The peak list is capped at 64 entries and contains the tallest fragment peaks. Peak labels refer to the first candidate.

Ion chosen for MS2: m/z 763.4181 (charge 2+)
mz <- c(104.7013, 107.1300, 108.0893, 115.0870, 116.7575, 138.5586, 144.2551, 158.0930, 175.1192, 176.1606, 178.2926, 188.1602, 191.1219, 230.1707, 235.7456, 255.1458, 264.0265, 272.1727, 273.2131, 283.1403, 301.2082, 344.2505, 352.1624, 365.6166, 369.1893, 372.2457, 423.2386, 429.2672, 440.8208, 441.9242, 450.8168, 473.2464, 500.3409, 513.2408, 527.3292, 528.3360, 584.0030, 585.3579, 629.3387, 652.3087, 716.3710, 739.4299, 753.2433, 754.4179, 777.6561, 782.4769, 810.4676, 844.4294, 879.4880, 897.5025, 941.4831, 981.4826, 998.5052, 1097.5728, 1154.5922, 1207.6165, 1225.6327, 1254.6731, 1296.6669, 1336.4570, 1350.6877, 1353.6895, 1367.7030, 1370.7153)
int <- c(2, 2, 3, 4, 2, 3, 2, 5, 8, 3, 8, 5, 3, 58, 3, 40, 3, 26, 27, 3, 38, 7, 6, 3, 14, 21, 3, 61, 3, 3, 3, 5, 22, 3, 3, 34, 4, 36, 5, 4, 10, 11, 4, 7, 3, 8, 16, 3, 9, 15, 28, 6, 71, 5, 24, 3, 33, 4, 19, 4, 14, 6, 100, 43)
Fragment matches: 175.12: y1 +R, 272.17: y2 +P, 473.25: y4 +SN, 629.34: y6 +VG, 716.37: y7 +S, 844.43: y9 +GA, 941.48: y10 +P, 998.51: y11 +G, 1097.57: y12 +V, 1154.59: y13 +G, 1225.63: y14 +A, 301.21: b1 +[TMT6plex]-A, 372.25: b2 +A, 429.27: b3 +G, 528.34: b4 +V, 585.36: b5 +G, 739.43: b7 +PG, 810.47: b8 +A, 897.50: b9 +S, 1254.67: b13, 158.09: y1-NH3, 255.15: y2-NH3, 369.19: y3-NH3, 513.24: y5-NH3, 981.48: y11-NH3, 1207.62: y14-H2O, 879.49: b9-H2O, 273.21: a1, 344.25: a2, 500.34: a4, 782.48: a8, 754.42: p-H2O++, 283.14: int. GPGA, 230.17: whole tag
Suggested sequence: [TMT6plex]-AAGVGPGASVGSNPR
Chance of being right: 99%
Calculated mass: 1524.8211 Da | Error: +0.3 ppm | Explained intensity: 71% | Bond coverage: 12 of 14 | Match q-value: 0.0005 | Protein match: Tight junction protein ZO-3 (Tjp3, Q9QXY1) | Protein positions: 549-563 | Organism: Mus musculus | Precursor neutral mass: 1524.822 Da

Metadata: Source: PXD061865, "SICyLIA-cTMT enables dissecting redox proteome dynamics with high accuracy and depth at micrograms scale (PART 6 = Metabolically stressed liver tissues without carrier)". Origin (species): Mus musculus. Recorded for this sample: strain: C57BL/6J background; material: liver; tmt channels: wild type and ob/ob mouse livers. Proteins were cut into peptides with trypsin. These spectra were measured on Orbitrap Fusion Lumos. Where isotope peaks gave a fragment's charge, it was converted to its singly charged m/z.